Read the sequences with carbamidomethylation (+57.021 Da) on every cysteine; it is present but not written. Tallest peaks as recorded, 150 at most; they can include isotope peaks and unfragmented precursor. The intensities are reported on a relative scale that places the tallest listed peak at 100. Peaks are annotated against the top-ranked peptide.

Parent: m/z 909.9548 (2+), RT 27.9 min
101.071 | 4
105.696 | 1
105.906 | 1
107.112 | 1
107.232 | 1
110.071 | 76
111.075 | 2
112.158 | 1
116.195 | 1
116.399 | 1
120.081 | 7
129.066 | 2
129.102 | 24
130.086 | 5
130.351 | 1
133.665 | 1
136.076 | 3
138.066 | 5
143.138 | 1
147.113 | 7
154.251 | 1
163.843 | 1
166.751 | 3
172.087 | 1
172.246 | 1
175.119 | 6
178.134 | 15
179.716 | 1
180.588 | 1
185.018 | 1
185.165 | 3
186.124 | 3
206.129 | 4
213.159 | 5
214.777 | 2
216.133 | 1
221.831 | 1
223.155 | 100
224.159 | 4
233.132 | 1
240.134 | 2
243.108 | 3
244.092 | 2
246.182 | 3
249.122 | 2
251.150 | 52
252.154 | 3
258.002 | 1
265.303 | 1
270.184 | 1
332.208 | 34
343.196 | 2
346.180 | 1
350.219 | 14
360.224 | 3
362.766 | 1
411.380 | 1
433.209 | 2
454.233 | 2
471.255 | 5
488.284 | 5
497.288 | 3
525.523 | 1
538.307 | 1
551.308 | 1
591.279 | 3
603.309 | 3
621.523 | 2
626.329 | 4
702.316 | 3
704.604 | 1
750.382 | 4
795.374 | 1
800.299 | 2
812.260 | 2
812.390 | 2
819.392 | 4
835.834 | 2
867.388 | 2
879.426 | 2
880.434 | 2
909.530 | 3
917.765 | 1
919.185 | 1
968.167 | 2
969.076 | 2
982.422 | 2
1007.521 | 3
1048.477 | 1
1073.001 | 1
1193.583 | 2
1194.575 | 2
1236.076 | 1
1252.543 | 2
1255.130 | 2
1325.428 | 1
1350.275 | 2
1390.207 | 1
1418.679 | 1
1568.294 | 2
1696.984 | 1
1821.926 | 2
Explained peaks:
mz,ion
147.113,y1 +K
246.182,y2 +V
360.224,y3 +N
488.284,y4 +Q
603.309,y5 +D
750.382,y6 +F
879.426,y7 +E
1007.521,y8 +K
1193.583,y10 +GE
251.150,b2 +HI
350.219,b3 +V
497.288,b4 +F
626.329,b5 +E
812.390,b7 +GE
129.102,y1-H2O
130.086,y1-NH3
343.196,y3-NH3
471.255,y4-NH3
332.208,b3-H2O
223.155,a2
185.165,int(IV-CO)
213.159,int(IV)
243.108,int(QN)
244.092,int(DQ)
433.209,int(VFEG)
101.071,Q immonium
110.071,H immonium
120.081,F immonium
111.075,H immonium+i
224.159,a2+i
252.154,b2+i
880.434,y7+i
Putative peptide: HIVFEGEKEFDQNVK
Chance of being right: 99%
Modified residues: none
Elemental formula: C82H123N21O26
Theoretical neutral mass: 1817.8948 Da
Precursor mass error: +0.1 ppm
Cleavages seen: 12 of 14
Protein match: Cysteine and histidine-rich domain-containing protein 1 (CHORDC1, Q9UHD1)
Protein positions: 267-281
Measured neutral mass: 1817.895 Da
Order not shown by the fragments: H1-I2, G6-E7

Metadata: Sample: Homo sapiens. Experimental condition: clinical group: histologically normal; time: adult; material: B cells; extract: basic reversed-phase peptide fractionation; method: basic reversed-phase fractionation, LTQ Orbitrap Velos; fraction: 32. The fragmentation method was HCD.